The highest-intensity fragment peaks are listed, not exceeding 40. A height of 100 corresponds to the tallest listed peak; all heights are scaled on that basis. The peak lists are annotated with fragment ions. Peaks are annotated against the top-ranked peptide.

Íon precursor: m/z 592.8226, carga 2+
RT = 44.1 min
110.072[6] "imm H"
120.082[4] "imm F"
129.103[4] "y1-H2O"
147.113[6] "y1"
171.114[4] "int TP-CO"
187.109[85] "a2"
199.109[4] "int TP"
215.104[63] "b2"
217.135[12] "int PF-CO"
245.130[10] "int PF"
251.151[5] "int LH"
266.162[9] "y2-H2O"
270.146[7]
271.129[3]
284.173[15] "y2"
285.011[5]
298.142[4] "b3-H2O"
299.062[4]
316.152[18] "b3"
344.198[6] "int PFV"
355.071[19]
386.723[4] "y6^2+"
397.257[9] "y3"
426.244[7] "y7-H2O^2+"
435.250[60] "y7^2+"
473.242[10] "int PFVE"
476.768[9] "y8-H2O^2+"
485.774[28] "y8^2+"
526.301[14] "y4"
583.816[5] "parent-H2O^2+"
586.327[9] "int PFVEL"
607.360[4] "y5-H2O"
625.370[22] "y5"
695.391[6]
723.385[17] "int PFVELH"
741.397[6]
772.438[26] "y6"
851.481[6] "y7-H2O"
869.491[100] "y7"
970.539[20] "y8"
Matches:
1) DVTPFVELHK, very high, 99%
Calculated mass: 1183.6237 Da | Error: +5.8 ppm | From protein: Isopentenyl-diphosphate delta-isomerase 2 (IDI2, Q9BXS1) | Species: Homo sapiens | Measured neutral mass: 1183.631 Da | Order not shown by the fragments: D1-V2

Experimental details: Species of origin: Homo sapiens. Dissociation method: HCD.